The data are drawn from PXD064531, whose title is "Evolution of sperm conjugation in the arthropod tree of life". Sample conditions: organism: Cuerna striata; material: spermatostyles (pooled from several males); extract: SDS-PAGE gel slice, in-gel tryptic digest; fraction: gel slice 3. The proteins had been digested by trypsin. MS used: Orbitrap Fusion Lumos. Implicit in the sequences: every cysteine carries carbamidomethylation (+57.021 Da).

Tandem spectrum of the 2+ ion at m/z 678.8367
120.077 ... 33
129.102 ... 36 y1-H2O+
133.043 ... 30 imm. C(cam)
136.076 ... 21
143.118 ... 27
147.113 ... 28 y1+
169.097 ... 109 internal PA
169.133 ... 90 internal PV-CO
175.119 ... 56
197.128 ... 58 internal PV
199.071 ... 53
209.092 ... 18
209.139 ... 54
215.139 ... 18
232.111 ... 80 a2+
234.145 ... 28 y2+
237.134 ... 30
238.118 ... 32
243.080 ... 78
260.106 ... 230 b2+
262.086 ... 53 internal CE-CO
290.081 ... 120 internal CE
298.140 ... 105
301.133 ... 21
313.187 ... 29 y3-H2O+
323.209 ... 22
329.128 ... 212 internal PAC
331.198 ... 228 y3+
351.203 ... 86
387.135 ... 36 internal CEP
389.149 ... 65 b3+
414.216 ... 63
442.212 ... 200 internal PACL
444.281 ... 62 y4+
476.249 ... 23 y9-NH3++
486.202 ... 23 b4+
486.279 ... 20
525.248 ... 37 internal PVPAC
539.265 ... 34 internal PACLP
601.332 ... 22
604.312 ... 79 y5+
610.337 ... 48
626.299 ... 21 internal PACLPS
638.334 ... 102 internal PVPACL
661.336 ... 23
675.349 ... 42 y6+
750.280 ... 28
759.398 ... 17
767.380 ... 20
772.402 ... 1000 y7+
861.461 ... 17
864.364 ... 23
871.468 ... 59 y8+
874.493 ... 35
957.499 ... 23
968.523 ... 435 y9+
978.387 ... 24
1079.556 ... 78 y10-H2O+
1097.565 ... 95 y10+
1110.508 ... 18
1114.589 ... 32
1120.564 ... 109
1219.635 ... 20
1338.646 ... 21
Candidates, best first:
* VCEPVPACLPSK, 99%
Modifications: only the fixed ones
Error: +0.8 ppm
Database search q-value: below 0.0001
From protein: Uncharacterized protein (g.33435, A0A1B6ELS0)
Residues: 142-153
Measured neutral mass: 1355.659 Da
Order not fixed by the main ion series: V1-C2
Probably mixed in: HVYNIEPDLTR, 2+, precursor 678.85. Ions: y1+ at 175.119; b2+ at 237.134; y5+ at 601.332; y8+ at 957.499; y9+ at 1120.564; y10+ at 1219.635